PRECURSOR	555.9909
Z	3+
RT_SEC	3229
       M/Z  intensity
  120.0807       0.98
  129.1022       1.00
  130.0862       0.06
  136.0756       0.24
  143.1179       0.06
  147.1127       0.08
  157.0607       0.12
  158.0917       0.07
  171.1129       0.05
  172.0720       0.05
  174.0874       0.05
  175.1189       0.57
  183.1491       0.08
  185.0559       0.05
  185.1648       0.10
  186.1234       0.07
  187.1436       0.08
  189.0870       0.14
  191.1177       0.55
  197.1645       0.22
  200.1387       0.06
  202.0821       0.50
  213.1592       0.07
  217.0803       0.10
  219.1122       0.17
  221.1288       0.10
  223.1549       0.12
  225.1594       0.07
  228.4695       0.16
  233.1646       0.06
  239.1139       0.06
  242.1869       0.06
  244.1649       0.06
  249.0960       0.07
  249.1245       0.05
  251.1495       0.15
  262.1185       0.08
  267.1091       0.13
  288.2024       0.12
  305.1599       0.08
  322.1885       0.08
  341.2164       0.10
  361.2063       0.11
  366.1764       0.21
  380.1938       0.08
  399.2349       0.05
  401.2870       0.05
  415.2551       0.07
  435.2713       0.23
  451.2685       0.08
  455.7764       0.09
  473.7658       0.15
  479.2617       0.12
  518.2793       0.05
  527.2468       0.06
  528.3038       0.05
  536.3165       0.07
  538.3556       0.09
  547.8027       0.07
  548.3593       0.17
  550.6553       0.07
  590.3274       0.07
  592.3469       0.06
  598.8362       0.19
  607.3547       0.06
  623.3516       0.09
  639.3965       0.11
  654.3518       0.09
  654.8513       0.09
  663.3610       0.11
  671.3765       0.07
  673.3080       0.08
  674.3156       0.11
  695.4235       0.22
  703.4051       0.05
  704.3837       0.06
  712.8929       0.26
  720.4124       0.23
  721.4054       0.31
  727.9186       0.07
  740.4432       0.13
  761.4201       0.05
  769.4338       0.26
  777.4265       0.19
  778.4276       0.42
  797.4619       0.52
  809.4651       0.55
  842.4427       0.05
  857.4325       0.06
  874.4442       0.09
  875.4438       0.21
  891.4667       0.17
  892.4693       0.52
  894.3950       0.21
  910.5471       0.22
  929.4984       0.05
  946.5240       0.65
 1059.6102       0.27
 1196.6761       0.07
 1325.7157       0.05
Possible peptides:
  KLVEHLHNFILFR [confident, 99%]
PTMs: none
Chemical formula: C80H124N22O17
Share of listed intensity explained: 37%
Bonds covered: 12 of 12
Source protein: ATP-binding cassette sub-family D member 3 (ABCD3, P28288)
Position in protein: 298-310
Neutral mass: 1664.951 Da
Ion assignments: y1 = 175.1189, y2 = 322.1885, y3 = 435.2713, y4 = 548.3593, y5 = 695.4235, y6 = 809.4651, y7 = 946.5240, y7²⁺ = 473.7658, y8 = 1059.6102, y9 = 1196.6761, y9²⁺ = 598.8362, y10 = 1325.7157, y10²⁺ = 663.3610, y11²⁺ = 712.8929, y12²⁺ = 769.4338, b2 = 242.1869, b5 = 607.3547, y1-NH3 = 158.0917, y2-NH3 = 305.1599, y7-NH3 = 929.4984, y10-H2O²⁺ = 654.3518, y10-NH3²⁺ = 654.8513, y11-NH3²⁺ = 704.3837, b2-NH3 = 225.1594, b5-NH3 = 590.3274, b6-NH3 = 703.4051, internal-VEH = 366.1764, internal-EHL = 380.1938, internal-LVEH = 479.2617, imm F = 120.0807

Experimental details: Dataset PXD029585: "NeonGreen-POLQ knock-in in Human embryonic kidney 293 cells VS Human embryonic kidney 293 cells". Source organism: Homo sapiens. Experimental condition: strain: HEK-293T; material: nuclear extract; extract: mNeonGreen-Trap immunoprecipitation. Protease for the digest: trypsin. The mass spectrometer used was Orbitrap Exploris 480, with HCD as the fragmentation method.